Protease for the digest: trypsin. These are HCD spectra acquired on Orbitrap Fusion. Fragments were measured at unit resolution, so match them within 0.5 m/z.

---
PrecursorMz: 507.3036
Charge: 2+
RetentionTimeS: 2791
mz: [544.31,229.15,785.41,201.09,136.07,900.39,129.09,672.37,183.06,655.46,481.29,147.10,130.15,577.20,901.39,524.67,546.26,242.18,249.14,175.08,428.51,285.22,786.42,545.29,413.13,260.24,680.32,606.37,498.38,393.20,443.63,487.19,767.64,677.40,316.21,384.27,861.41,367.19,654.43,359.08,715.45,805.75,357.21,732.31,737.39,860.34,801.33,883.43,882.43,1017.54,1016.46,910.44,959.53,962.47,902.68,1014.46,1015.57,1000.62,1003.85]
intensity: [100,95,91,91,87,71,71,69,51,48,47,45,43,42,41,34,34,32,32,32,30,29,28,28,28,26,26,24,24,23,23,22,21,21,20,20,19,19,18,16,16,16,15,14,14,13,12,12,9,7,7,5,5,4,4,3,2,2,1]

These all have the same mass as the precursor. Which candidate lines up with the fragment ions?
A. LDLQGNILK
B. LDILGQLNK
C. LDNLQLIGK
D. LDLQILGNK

Chosen: A (LDLQGNILK). The b and y ion matches total 9 for A, 6 for B, 5 for C and 7 for D.

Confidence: firm
Explained peaks: y5 = 544.31; b2 = 229.15; y7 = 785.41; a2 = 201.09; y8 = 900.39; y1-H2O = 129.09; y6 = 672.37; y1 = 147.10; y8 isotope = 901.39; y2-H2O = 242.18; y7 isotope = 786.42; y5 isotope = 545.29; y2 = 260.24; prec-H2O++ = 498.38; y7++ = 393.20; y4 = 487.19; b7-NH3 = 737.39; y8-NH3 = 883.43; y8-H2O = 882.43